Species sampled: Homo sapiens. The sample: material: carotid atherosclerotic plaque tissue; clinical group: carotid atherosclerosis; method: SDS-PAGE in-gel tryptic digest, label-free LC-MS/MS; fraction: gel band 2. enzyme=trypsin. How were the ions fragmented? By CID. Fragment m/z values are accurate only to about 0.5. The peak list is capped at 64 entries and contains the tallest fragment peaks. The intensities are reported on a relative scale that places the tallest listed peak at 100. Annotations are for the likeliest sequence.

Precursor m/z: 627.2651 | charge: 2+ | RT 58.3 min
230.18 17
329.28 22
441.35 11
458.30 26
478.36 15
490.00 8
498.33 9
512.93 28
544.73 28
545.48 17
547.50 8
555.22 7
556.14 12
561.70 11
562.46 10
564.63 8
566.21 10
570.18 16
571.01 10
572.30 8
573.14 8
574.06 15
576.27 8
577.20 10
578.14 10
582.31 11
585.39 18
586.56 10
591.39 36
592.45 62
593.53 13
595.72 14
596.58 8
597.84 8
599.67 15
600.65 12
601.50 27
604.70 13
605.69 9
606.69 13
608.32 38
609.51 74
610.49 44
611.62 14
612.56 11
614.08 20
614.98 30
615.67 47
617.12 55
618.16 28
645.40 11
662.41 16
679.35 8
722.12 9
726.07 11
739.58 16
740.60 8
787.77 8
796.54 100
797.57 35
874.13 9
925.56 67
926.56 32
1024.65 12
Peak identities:
- 478.36: y3 +C(+71.04)ER
- 592.45: y4 +N
- 739.58: y5 +F
- 796.54: y6 +G
- 925.56: y7 +E
- 1024.65: y8 +V
- 512.93: y8++
- 230.18: b2 +DN
- 329.28: b3 +V
- 458.30: b4 +E
- 662.41: b6 +GF
- 441.35: b4-NH3
- 498.33: b5-NH3
- 645.40: b6-NH3
- 593.53: y4 isotope
- 740.60: y5 isotope
- 797.57: y6 isotope
- 926.56: y7 isotope
Candidates: {"DNVEGFNC(+71.04)ER": "likely, 70%"}